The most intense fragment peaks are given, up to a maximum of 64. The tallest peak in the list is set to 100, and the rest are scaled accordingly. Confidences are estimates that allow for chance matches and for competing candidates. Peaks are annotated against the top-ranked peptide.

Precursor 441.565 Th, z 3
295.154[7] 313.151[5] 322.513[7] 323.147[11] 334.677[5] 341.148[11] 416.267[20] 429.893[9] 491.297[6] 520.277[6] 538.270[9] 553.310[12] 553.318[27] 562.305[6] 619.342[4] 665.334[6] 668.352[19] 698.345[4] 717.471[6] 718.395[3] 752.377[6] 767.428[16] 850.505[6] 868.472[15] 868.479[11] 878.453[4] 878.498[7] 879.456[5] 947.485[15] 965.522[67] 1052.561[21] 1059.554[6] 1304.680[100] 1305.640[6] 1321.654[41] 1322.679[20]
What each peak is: y4+ (416.27); y5+ +H (553.32); y6+ +D (668.35); y6++ (334.68); y7+ +V (767.43); y8+ +T (868.47); y9+ +P (965.52); y10+ +S (1052.56); y11++ +A (562.31); b4-NH3+ (341.15); b6-H2O+ (538.27); b8-H2O+ (752.38)
Match: QAASPTVDHGLAR, probability 99%
Mods: none
Elemental formula: C55H91N19O19
Calculated mass: 1321.6739 Da
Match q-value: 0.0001
From protein: 2-oxoadipate dehydrogenase complex component E1 (dhtkd1, Q6P286)
Species: Xenopus laevis
Observed mass: 1321.673 Da

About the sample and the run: Taxonomy: Xenopus laevis. The study asks which chromatin-bound and nuclear proteins interact with Polo-like kinase 1 during unperturbed DNA replication in Xenopus egg extracts. Sperm nuclei replicated in extract for 15 or 60 minutes were cross-linked, their chromatin was sheared, and it was immunoprecipitated with anti-Plk1 or pre-immune control serum before shotgun proteomics. Formaldehyde cross-linked nuclei, sonication, immunoprecipitation with anti-Plk1 or pre-immune serum on protein A Sepharose, short SDS-PAGE, in-gel trypsin digestion; nanoRSLC C18 75 cm, 180 min gradient, TripleTOF 4600, DDA top 20 CID. Sample conditions: material: chromatin immunoprecipitate from sperm nuclei replicated in egg extract; extract: formaldehyde cross-linked chromatin immunoprecipitation, in-gel tryptic digest. Proteins were digested with trypsin. The experiment used TripleTOF 4600 as its mass spectrometer.